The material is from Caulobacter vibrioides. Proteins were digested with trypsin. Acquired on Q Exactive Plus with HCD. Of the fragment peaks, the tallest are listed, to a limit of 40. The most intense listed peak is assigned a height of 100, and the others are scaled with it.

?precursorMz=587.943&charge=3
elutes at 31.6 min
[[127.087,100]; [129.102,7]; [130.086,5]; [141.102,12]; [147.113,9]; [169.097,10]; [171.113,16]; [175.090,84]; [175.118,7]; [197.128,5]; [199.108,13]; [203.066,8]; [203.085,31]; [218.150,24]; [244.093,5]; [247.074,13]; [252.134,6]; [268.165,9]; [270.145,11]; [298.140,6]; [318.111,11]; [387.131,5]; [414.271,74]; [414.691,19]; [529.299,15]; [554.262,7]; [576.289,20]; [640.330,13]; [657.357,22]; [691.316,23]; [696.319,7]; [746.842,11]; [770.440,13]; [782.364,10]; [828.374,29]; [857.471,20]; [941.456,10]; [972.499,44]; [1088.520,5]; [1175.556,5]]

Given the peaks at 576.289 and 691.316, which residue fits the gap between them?
Peak-to-peak difference 115.027; matches aspartate (D), residue mass 115.027.

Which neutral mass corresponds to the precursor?
That works out to 1760.807 Da: (m/z − 1.00728) × 3.

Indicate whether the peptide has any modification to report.
Modifications to report: none.

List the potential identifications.
TPATSESFIHDGSAWR (very high, 99%)

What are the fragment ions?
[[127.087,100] [?]; [129.102,7] [?]; [130.086,5] [?]; [141.102,12] [?]; [147.113,9] [?]; [169.097,10] [?]; [171.113,16] [a2+]; [175.090,84] [?]; [175.118,7] [y1+]; [197.128,5] [?]; [199.108,13] [b2+]; [203.066,8] [?]; [203.085,31] [?]; [218.150,24] [?]; [244.093,5] [?]; [247.074,13] [?]; [252.134,6] [b3-H2O+]; [268.165,9] [?]; [270.145,11] [b3+]; [298.140,6] [?]; [318.111,11] [?]; [387.131,5] [?]; [414.271,74] [?]; [414.691,19] [y7++]; [529.299,15] [?]; [554.262,7] [y15+++]; [576.289,20] [y5+]; [640.330,13] [?]; [657.357,22] [?]; [691.316,23] [y6+]; [696.319,7] [y12++]; [746.842,11] [y13++]; [770.440,13] [?]; [782.364,10] [y14++]; [828.374,29] [y7+]; [857.471,20] [?]; [941.456,10] [y8+]; [972.499,44] [?]; [1088.520,5] [y9+]; [1175.556,5] [y10+]]